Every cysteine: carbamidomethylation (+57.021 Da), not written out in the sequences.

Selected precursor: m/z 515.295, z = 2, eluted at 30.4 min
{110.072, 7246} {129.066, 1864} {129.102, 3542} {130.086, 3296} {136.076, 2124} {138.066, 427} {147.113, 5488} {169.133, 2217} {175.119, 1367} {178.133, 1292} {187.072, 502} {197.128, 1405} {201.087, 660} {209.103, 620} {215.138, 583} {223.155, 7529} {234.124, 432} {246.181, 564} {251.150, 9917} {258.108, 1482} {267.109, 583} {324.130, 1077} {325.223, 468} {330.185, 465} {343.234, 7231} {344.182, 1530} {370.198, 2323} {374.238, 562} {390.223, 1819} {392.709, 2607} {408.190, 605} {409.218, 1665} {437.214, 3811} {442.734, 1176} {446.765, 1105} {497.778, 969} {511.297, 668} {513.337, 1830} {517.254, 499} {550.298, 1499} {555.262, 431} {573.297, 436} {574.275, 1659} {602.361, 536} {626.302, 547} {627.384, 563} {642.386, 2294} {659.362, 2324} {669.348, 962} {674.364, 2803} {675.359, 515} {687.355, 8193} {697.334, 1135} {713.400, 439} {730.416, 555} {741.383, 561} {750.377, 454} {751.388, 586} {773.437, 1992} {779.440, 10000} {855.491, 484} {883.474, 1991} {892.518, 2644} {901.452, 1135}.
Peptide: HLHEGLPVK
Match confidence: 0.99
PTMs: none; Share of listed intensity explained: 75%; Protein: Procollagen-lysine,2-oxoglutarate 5-dioxygenase 2 (PLOD2, O00469); Protein positions: 716-724; Species: Homo sapiens; Observed mass: 1028.575 Da; Order not fixed by the main ion series: none
Fragment annotation:
| m/z | ion |
|---|---|
| 110.072 | H immonium |
| 129.102 | y1-H2O |
| 130.086 | y1-NH3 |
| 147.113 | y1 |
| 169.133 | int. PV-CO |
| 187.072 | int. EG |
| 197.128 | int. PV |
| 223.155 | a2 |
| 246.181 | y2 |
| 251.150 | b2 |
| 267.109 | int. HE |
| 324.130 | int. HEG |
| 325.223 | y3-H2O |
| 343.234 | y3 |
| 344.182 | b6²⁺ |
| 370.198 | b3-H2O |
| 390.223 | y7²⁺ |
| 392.709 | b7²⁺ |
| 437.214 | int. LHEG |
| 446.765 | y8²⁺ |
| 513.337 | y5 |
| 517.254 | b4 |
| 574.275 | b5 |
| 642.386 | y6 |
| 659.362 | a6 |
| 669.348 | b6-H2O |
| 687.355 | b6 |
| 779.440 | y7 |
| 883.474 | b8 |
| 892.518 | y8 |

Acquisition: Species: Homo sapiens. Tandem mass spectra were obtained by HCD.